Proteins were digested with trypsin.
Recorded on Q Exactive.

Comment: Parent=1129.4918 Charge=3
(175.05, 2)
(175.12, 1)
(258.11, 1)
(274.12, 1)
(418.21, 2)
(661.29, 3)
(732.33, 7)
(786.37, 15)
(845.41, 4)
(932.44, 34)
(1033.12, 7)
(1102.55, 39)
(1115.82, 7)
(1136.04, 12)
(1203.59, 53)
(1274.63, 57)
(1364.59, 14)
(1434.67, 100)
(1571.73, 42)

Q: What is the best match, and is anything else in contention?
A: [Carbamyl]-MVQEQC[Carbamidomethyl]C[Carbamidomethyl]HSQLEELHC[Carbamidomethyl]ATGISLANEQDR
Probability: 0.85

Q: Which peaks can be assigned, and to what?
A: b1 175.05, y1 175.12, internal QE 258.11, b2 274.12, y3 418.21, y5 661.29, y6 732.33, y14^2 786.37, y7 845.41, y8 932.44, y10 1102.55, y20^2 1136.04, y11 1203.59, y12 1274.63, y23^2 1364.59, y13 1434.67, y14 1571.73